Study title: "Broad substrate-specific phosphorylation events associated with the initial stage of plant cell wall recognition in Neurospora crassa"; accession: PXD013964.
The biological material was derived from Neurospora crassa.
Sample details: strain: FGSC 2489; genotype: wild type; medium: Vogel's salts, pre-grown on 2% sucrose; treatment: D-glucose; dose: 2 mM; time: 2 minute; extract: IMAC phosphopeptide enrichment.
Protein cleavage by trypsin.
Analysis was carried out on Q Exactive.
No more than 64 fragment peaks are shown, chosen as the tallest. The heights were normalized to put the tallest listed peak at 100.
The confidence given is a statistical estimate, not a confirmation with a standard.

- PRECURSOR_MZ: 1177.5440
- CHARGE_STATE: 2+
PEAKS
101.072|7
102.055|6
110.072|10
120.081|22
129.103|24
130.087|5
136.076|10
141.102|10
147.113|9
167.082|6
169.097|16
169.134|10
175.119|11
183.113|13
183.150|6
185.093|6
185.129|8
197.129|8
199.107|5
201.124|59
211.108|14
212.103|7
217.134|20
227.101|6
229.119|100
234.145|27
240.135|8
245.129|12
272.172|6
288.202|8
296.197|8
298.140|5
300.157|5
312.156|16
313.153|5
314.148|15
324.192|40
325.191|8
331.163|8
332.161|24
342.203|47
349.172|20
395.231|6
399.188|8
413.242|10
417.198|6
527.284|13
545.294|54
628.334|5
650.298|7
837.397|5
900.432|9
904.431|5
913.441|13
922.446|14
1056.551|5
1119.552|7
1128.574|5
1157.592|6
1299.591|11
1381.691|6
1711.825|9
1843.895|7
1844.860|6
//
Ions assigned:
mz,ion
147.11,y1
234.15,y2
349.17,y3
545.29,y5
229.12,b2
342.20,b3
413.24,b4
129.10,y1-H2O
130.09,y1-NH3
331.16,y3-H2O
527.28,y5-H2O
628.33,y6-H3PO4
1056.55,y10-H3PO4
1157.59,y11-H3PO4
1381.69,y13-H3PO4
1843.90,y17-H3PO4
922.45,y17-H3PO4^2+
211.11,b2-H2O
324.19,b3-H2O
395.23,b4-H2O
1711.83,b16-H3PO4
102.06,a1
201.12,a2
141.10,int(AP-CO)
169.10,int(AP)
169.13,int(PV-CO)
185.13,int(LA)
197.13,int(PV)
217.13,int(PF-CO)
245.13,int(PF)
312.16,int(PVD)
314.15,int(PFS-H2O)
332.16,int(PFS)
399.19,int(PVDS)
110.07,imm. H
120.08,imm. F
Top hit: EVLAPFSMSHTNGRTT[Phospho]PVDSK (prob. 0.90); else EVLAPFSMSHTNGRT[Phospho]TPVDSK (prob. 0.05)
PTMs: phosphorylation on T16
Calculated monoisotopic mass: 2353.0774 Da
Mass error: -1.7 ppm
Explained intensity: 76%
Bonds covered: 7 of 20
From protein: Phosphatidylethanolamine N-methyltransferase (chol-1, Q7SAJ6)
Precursor neutral mass: 2353.073 Da
Order taken from the database: E1-V2, P5-T16, P17-V18